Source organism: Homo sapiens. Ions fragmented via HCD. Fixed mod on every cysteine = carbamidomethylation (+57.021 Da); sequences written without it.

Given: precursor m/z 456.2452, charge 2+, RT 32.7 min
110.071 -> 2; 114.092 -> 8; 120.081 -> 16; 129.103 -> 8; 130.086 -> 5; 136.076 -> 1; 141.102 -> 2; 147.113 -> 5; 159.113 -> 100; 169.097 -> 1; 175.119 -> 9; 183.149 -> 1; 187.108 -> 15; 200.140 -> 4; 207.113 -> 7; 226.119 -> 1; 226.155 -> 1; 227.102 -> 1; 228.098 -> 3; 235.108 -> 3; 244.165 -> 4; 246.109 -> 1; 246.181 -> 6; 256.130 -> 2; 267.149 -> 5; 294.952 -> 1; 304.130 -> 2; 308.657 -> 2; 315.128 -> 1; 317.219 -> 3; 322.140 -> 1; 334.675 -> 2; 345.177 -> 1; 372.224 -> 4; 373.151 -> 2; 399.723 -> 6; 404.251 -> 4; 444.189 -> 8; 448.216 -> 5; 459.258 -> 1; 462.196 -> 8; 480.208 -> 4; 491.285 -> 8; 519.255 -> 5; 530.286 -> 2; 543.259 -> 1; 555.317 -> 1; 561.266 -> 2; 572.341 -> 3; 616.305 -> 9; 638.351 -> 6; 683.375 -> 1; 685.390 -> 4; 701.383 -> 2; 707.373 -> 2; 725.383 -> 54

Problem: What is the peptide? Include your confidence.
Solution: {"SVSFSSAVK": "high"}

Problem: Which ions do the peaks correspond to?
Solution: 147.113 is y1; 246.181 is y2; 317.219 is y3; 404.251 is y4; 491.285 is y5; 638.351 is y6; 725.383 is y7; 187.108 is b2; 129.103 is y1-H2O; 130.086 is y1-NH3; 707.373 is y7-H2O; 169.097 is b2-H2O; 256.130 is b3-H2O; 159.113 is a2; 207.113 is int(SF-CO); 228.098 is int(SSA-H2O); 235.108 is int(SF); 246.109 is int(SSA); 304.130 is int(SFS-H2O); 322.140 is int(SFS); 345.177 is int(SSAV); 120.081 is immonium F